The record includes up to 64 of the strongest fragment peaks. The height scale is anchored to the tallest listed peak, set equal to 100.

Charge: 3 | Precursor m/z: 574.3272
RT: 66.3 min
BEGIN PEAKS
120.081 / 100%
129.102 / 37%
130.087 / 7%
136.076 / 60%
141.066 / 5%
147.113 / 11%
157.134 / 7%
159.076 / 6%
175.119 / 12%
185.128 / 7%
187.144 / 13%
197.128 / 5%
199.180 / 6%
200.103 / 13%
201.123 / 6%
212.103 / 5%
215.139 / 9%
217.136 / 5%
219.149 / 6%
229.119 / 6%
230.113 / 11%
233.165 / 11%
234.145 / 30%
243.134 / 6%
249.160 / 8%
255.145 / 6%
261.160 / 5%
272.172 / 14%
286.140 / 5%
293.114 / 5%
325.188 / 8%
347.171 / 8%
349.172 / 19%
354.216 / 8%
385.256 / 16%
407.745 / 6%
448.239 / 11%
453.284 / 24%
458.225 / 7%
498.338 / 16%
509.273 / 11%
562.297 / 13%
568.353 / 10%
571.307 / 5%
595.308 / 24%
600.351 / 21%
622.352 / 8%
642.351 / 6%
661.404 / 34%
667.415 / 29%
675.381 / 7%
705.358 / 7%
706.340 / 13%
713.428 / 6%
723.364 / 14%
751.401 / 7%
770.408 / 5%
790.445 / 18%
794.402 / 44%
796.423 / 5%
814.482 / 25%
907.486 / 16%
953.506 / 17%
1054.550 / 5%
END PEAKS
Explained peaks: [(147.113, "y1"), (234.145, "y2"), (349.172, "y3"), (448.239, "y4"), (595.308, "y5"), (723.364, "y6"), (794.402, "y7"), (907.486, "y8"), (1054.550, "y9"), (215.139, "b2"), (249.160, "b5(2+)"), (568.353, "b6"), (667.415, "b7"), (814.482, "b8"), (407.745, "b8(2+)"), (129.102, "y1-H2O"), (130.087, "y1-NH3"), (705.358, "y6-H2O"), (706.340, "y6-NH3"), (197.128, "b2-H2O"), (187.144, "a2"), (157.134, "internal LA-CO"), (185.128, "internal LA"), (200.103, "internal AQ"), (233.165, "internal FL-CO"), (261.160, "internal FL"), (325.188, "internal GPAV"), (347.171, "internal AQF"), (354.216, "internal KGPA"), (120.081, "Imm-F")]
Best candidate: TIKGPAVFLAQFVDSK
Match confidence: secure, 99%
Modified residues: none; Molecular formula: C81H129N19O22; Calculated mass: 1719.9560 Da; Error: +2.2 ppm; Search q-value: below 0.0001
Apparently also in the isolation window: GDIIKETTLEIFNTK, charge 3, m/z 574.65; its peaks: b3 286.140, y4 509.273, y5 622.352, y6 751.401

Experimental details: Sample: Maribacter sp. MAR_2009_72. Enzymatic digestion was performed using trypsin. Fragmentation: HCD; instrument: Q Exactive HF.